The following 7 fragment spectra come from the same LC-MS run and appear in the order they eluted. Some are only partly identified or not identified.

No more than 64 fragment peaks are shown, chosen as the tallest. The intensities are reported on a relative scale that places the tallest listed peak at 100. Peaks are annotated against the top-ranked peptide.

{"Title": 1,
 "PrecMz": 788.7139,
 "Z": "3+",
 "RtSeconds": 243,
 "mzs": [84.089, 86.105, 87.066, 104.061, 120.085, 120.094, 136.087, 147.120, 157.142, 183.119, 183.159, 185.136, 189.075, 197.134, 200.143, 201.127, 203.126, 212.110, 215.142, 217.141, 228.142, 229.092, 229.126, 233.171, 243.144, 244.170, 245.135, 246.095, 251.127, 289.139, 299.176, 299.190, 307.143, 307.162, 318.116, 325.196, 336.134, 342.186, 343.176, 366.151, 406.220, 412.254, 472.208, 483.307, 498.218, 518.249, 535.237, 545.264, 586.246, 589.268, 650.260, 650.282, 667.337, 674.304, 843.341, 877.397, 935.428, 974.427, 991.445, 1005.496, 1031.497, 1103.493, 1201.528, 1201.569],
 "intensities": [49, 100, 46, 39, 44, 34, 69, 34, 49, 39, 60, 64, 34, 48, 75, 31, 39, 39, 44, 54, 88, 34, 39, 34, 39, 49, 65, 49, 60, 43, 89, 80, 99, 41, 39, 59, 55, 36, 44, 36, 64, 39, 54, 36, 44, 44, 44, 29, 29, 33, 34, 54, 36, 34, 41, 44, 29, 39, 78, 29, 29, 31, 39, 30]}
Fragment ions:
y2: 307.143
y5: 650.282
y7: 877.397
y8: 991.445
y10: 1201.569
b3: 299.176
b4: 412.254
y8-NH3: 974.427
Top candidate: ALNIVFMGMGEPLNNLDEVC[Carbamidomethyl]K (prob. 90%)
Elemental formula: C102H166N26O32S3
Calculated monoisotopic mass: 2363.1324 Da
Matched intensity: 16%
Bond coverage: 7 of 20
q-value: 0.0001

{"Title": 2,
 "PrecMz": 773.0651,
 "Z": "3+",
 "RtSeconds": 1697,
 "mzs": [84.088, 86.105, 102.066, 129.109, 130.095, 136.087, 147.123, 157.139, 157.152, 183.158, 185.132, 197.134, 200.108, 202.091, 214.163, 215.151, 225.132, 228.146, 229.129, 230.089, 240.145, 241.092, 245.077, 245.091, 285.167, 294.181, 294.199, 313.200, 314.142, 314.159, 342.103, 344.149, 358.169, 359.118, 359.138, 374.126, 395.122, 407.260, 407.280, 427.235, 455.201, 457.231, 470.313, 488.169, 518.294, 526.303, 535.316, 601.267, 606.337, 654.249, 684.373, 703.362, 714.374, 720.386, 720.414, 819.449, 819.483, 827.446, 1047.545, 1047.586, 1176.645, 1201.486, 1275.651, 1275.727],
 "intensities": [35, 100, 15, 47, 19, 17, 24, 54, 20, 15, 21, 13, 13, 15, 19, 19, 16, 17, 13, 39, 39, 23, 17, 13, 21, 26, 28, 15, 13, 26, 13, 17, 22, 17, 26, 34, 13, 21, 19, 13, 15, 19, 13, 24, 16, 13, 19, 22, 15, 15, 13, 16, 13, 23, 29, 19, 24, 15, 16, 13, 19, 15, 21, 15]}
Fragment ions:
y2: 294.181
y3: 407.260
y4: 535.316
y6: 720.414
y7: 819.483
y9: 1047.586
y10: 1176.645
y11: 1275.727
b2: 185.132
y4-NH3: 518.294
Top candidate: ALNDEELEKVEDLVNAQIFK (prob. 75%)

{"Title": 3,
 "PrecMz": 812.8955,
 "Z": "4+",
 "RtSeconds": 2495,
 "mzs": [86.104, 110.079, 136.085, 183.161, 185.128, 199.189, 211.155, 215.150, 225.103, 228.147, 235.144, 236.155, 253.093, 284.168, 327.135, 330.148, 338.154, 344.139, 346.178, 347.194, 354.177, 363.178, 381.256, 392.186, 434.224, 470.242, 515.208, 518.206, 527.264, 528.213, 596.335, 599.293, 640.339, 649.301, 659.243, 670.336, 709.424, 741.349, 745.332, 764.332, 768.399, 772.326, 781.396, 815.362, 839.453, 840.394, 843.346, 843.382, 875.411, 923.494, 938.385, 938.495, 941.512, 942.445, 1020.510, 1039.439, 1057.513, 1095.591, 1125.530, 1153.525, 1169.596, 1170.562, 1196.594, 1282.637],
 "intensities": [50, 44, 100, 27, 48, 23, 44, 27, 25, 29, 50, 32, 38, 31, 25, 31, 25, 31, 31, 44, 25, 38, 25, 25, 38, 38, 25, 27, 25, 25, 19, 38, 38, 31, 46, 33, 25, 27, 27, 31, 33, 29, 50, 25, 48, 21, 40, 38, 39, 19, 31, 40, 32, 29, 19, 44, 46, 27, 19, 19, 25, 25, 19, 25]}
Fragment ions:
y3: 363.178
y4: 434.224
y6: 649.301
y7: 764.332
y9: 938.385
y10: 1039.439
b5: 596.335
b6: 709.424
b10: 1095.591
b11: 1196.594
b14++: 781.396
b16++: 875.411
y14-H2O++: 741.349
Top candidate: IRPQTIAAEDTLHDMGIFSITSSDSQAMGR (prob. 90%)
Elemental formula: C136H222N40O48S2
Calculated monoisotopic mass: 3247.5602 Da
Matched intensity: 20%
Bond coverage: 12 of 29
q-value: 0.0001

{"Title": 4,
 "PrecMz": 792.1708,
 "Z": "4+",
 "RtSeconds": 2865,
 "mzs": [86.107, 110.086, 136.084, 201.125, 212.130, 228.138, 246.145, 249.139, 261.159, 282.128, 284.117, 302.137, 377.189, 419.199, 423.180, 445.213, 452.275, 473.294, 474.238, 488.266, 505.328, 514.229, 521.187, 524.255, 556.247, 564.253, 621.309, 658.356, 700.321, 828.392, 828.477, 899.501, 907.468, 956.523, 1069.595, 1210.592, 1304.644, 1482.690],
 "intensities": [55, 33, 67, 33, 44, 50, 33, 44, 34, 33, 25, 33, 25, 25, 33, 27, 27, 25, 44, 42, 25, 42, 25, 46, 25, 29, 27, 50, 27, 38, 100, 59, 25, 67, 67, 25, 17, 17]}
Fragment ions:
y6: 658.356
y8: 828.477
y9: 899.501
y10: 956.523
y11: 1069.595
Top candidate: DALNASSLEPSDVDSVILGNVLGAGLGQNIAR (prob. 55%)

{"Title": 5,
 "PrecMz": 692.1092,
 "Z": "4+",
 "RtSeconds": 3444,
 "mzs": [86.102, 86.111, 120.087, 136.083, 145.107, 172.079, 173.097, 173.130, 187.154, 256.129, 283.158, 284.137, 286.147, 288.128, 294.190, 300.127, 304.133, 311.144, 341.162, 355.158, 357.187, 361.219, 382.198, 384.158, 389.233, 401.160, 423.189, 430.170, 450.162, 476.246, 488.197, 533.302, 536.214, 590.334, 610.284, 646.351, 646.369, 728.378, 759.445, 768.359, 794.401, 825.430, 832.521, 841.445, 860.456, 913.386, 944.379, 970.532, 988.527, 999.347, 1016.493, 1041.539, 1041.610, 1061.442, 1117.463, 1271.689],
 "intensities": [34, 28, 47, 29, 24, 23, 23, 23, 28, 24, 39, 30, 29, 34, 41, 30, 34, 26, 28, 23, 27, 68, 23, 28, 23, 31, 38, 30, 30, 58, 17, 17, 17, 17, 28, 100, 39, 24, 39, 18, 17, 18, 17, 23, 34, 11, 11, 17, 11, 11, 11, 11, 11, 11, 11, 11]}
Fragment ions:
y3: 361.219
y4: 476.246
y6: 646.351
y7: 759.445
y9: 988.527
b3: 300.127
y9-H2O: 970.532
Top candidate: NGQYFVSPDNGTLTLVAQTLGIDSVR (prob. 60%)

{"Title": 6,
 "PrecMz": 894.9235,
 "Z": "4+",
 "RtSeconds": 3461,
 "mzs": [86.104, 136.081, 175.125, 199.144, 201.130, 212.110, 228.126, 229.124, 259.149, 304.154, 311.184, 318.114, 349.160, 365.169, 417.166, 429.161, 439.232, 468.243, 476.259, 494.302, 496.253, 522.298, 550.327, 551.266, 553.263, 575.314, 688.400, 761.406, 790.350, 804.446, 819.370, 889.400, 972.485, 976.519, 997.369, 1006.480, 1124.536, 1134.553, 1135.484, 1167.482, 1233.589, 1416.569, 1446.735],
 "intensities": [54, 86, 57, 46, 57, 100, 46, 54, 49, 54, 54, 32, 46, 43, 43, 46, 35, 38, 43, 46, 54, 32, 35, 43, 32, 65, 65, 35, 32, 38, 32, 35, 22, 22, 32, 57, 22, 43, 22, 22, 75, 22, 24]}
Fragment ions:
y5: 575.314
y6: 688.400
y10: 1134.553
b13: 1416.569
Top candidate: YDPSHPDANAQGYVAYPNVNAVVEMADLVEATR (prob. 60%)

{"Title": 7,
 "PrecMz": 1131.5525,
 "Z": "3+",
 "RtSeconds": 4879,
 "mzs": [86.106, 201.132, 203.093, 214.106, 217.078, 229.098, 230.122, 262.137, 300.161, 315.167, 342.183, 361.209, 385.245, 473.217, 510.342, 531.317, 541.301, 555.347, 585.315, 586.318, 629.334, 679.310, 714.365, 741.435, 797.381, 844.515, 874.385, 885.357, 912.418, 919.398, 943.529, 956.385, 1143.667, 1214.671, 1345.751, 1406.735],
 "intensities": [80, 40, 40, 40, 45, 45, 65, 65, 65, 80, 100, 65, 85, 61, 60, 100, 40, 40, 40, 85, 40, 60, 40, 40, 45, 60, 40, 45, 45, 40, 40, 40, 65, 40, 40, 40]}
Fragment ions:
y2: 262.137
y3: 361.209
y5: 531.317
y9: 943.529
y11: 1143.667
y13: 1345.751
b4: 473.217
b6: 714.365
b8-NH3: 912.418
internal SNI: 315.167
Top candidate: LMNNLQSQC[Carbamidomethyl]TSNINSITQMASIVALEGLVDK (prob. 90%)
Elemental formula: C141H242N40O50S3
Calculated monoisotopic mass: 3391.6786 Da
Matched intensity: 31%
Bond coverage: 8 of 30
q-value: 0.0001

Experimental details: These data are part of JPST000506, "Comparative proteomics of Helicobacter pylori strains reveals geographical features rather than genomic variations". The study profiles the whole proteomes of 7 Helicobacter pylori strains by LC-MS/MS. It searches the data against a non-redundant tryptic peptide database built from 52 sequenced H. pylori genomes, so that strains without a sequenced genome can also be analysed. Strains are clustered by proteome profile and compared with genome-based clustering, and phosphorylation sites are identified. The sample: organism: Helicobacter pylori. Digest: trypsin.